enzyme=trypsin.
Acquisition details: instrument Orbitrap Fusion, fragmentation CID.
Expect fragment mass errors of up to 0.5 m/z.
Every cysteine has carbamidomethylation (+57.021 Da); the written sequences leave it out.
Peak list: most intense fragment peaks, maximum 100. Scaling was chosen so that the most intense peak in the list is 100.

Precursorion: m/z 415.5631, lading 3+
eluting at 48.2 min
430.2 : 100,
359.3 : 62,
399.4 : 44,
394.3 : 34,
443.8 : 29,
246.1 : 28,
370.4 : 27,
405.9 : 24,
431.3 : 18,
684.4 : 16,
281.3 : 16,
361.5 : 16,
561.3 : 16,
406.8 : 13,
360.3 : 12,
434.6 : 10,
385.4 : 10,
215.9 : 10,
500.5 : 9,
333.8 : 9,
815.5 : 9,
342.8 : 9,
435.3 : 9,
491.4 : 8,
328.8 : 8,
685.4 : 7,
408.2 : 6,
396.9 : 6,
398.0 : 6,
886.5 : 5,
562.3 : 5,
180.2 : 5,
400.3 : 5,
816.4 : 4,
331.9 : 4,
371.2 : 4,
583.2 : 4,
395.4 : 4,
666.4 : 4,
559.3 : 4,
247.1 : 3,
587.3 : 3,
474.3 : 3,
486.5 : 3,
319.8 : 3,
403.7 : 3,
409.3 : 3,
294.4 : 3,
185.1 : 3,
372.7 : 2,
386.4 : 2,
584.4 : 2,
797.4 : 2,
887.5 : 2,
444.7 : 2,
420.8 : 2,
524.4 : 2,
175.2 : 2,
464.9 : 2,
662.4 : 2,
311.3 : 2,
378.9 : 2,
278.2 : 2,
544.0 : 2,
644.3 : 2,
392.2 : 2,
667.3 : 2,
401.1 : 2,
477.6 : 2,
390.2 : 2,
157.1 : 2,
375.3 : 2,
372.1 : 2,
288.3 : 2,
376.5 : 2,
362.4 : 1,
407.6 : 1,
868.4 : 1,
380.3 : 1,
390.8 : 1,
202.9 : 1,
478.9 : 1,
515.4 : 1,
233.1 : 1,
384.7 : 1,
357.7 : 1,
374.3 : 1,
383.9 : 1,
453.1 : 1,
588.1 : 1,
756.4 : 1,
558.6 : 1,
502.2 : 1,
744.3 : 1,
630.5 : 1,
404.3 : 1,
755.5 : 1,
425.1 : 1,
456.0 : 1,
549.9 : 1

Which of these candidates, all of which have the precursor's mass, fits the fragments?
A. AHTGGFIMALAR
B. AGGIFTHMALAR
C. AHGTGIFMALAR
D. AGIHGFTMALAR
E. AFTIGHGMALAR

D fits best. Matching the b and y ions to the spectrum gives 16 for A, 18 for B, 16 for C, 22 for D and 19 for E.

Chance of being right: 99%
Peak identities: 180.2 = y3++; 215.9 = y4++; 246.1 = y2+; 281.3 = y5++; 331.9 = y6++; 333.8 = b7-H2O++; 342.8 = b7++; 359.3 = y3+; 360.3 = y3+ 13C; 399.4 = b8-H2O++; 430.2 = y4+; 431.3 = y4+ 13C; 434.6 = b9-H2O++; 443.8 = b9++; 500.5 = b10++; 561.3 = y5+; 562.3 = y5+ 13C; 583.2 = b6+; 587.3 = y11++; 666.4 = b7-H2O+; 667.3 = b7-H2O+ 13C; 684.4 = b7+; 685.4 = b7+ 13C; 797.4 = b8-H2O+; 815.5 = b8+; 816.4 = b8+ 13C; 886.5 = b9+; 887.5 = b9+ 13C